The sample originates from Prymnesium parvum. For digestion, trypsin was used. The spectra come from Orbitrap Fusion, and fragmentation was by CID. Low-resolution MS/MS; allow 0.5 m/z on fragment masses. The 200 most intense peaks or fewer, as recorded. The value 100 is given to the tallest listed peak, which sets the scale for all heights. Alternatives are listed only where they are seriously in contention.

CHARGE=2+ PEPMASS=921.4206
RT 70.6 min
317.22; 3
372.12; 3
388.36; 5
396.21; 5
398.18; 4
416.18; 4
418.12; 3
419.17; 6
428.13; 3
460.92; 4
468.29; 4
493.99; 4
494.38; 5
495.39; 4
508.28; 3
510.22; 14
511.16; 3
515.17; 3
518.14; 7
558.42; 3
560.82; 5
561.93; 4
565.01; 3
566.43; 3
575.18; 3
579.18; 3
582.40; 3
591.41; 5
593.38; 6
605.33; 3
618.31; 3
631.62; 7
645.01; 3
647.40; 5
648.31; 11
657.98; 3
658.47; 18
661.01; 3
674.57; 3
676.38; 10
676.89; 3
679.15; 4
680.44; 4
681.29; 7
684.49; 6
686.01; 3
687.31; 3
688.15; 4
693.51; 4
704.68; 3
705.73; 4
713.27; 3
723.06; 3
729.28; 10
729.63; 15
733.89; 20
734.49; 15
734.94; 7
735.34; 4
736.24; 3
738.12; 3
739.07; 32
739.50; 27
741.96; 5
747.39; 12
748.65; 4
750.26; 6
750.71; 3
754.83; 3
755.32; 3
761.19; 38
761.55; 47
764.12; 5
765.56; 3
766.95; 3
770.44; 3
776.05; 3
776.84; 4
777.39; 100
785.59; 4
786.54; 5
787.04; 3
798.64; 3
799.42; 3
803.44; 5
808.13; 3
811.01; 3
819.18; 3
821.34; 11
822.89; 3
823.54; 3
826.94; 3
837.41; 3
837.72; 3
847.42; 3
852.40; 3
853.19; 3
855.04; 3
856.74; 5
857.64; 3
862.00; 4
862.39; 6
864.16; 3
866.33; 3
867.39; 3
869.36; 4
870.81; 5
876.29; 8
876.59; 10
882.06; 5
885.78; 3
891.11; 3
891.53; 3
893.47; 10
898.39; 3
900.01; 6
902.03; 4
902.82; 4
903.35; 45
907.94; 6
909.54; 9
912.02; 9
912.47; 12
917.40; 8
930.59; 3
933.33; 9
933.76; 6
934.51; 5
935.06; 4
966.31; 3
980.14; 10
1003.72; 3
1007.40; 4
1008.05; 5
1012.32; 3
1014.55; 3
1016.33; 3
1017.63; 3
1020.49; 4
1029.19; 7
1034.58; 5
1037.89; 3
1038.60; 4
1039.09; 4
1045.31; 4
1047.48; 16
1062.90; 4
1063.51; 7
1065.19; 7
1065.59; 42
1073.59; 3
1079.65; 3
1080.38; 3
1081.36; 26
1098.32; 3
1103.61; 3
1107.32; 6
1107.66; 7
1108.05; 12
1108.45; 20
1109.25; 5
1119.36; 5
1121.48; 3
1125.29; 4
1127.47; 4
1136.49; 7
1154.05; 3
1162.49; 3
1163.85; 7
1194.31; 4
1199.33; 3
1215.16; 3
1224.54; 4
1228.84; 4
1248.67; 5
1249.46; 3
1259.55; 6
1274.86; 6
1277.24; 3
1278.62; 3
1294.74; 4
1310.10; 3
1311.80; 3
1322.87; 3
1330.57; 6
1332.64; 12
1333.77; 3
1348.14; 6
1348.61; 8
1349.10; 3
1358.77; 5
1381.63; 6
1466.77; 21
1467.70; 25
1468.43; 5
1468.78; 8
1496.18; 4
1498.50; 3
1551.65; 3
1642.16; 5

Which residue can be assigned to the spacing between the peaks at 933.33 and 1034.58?
For a gap of 101.25, the match is threonine (T), with residue mass 101.05.

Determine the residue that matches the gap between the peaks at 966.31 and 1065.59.
Gap: 99.28 | Match: valine (V) | Residue mass: 99.07

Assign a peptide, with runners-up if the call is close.
LMSESMETGVPAVSM[Oxidation]TR
Confidence: 98%

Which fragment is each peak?
| m/z | ion |
|---|---|
| 510.22 | y4 |
| 511.16 | y4 13C |
| 680.44 | y6 |
| 777.39 | y7 |
| 876.59 | y8 |
| 909.54 | b8 |
| 912.47 | precursor-H2O++ |
| 933.33 | y9 |
| 966.31 | b9 |
| 1034.58 | y10 |
| 1047.48 | b10-H2O |
| 1065.59 | b10 |
| 1162.49 | b11 |
| 1332.64 | b13 |
| 1333.77 | b13 13C |
| 1381.63 | y13 |

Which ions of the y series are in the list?
y4, y6, y7, y8, y9, y10 and y13.